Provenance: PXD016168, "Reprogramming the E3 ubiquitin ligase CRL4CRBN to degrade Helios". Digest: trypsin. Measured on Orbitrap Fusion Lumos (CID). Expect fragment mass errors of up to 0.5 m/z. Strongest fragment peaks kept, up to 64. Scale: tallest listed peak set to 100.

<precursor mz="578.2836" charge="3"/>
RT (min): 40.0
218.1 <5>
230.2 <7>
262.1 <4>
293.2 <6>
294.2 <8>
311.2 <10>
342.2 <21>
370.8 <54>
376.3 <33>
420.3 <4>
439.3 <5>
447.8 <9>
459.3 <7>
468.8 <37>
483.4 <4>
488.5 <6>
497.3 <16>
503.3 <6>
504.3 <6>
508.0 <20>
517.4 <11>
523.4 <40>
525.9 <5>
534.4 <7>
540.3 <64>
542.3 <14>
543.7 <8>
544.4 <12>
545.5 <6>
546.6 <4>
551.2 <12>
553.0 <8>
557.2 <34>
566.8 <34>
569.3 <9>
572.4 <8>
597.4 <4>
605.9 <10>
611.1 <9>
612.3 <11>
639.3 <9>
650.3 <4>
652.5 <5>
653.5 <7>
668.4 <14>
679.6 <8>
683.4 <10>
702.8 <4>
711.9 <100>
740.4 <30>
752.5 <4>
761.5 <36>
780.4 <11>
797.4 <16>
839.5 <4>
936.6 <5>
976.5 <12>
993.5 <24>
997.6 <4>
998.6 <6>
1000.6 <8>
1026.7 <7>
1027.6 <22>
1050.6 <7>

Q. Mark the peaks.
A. 376.3: y1; 523.4: y2; 683.4: y3; 342.2: y3 2+; 740.4: y4; 370.8: y4 2+; 839.5: y5; 420.3: y5 2+; 936.6: y6; 468.8: y6 2+; 542.3: y7 2+; 611.1: y8 2+; 668.4: y9 2+; 711.9: y10 2+; 761.5: y11 2+; 508.0: y11 3+; 540.3: y12 3+; 311.2: b3; 650.3: b6; 797.4: b7; 447.8: b8 2+; 993.5: b9; 497.3: b9 2+; 1050.6: b10; 525.9: b10 2+; 605.9: b11 2+; 679.6: b12 2+; 702.8: y10-H2O 2+; 752.5: y11-H2O 2+; 293.2: b3-H2O; 294.2: b3-NH3; 780.4: b7-NH3; 976.5: b9-NH3; 572.4: prec-H2O 3+

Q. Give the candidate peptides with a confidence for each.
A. NPVSDHFPVGC[Carbamidomethyl]M[Oxidation]K[TMT6plex] (99%)

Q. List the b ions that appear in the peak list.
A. b3, b6, b7, b8, b9, b10, b11 and b12.

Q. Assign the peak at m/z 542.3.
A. m/z: 542.3 | Ion: y7 2+ | Description: the last 7 residues (FPVGCMK), charge 2+

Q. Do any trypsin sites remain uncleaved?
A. None.